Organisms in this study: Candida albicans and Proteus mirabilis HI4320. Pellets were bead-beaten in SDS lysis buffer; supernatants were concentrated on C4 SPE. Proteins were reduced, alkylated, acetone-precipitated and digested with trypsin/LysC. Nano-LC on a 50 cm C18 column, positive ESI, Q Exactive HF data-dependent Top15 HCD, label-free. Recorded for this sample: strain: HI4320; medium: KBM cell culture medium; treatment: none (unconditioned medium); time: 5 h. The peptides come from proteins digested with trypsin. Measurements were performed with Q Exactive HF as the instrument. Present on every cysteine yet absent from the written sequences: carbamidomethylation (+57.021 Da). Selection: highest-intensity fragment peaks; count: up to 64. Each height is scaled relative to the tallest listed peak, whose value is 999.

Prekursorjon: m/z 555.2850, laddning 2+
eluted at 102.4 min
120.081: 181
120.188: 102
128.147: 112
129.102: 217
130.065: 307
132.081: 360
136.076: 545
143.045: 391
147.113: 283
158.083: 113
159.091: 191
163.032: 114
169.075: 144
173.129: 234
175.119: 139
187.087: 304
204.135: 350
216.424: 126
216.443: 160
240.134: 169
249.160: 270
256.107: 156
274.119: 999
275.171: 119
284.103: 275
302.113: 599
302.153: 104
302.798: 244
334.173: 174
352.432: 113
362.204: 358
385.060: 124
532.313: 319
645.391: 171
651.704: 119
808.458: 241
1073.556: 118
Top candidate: DWYIGLSAGK
Confidence in the match: secure
PTMs: none
Calculated monoisotopic mass: 1108.5553 Da
Precursor error: +0.1 ppm
Protein: NADH-quinone oxidoreductase subunit F (nuoF, B4EZC6)
Protein's organism: Proteus mirabilis
Annotated peaks:
120.081: 181 <?>
120.188: 102 <?>
128.147: 112 <?>
129.102: 217 <y1-H2O>
130.065: 307 <?>
132.081: 360 <?>
136.076: 545 <immonium Y>
143.045: 391 <?>
147.113: 283 <y1>
158.083: 113 <?>
159.091: 191 <immonium W>
163.032: 114 <?>
169.075: 144 <?>
173.129: 234 <?>
175.119: 139 <?>
187.087: 304 <?>
204.135: 350 <y2>
216.424: 126 <?>
216.443: 160 <?>
240.134: 169 <?>
249.160: 270 <?>
256.107: 156 <?>
274.119: 999 <a2>
275.171: 119 <y3>
284.103: 275 <b2-H2O>
302.113: 599 <b2>
302.153: 104 <?>
302.798: 244 <?>
334.173: 174 <?>
352.432: 113 <?>
362.204: 358 <y4>
385.060: 124 <?>
532.313: 319 <y6>
645.391: 171 <y7>
651.704: 119 <?>
808.458: 241 <y8>
1073.556: 118 <?>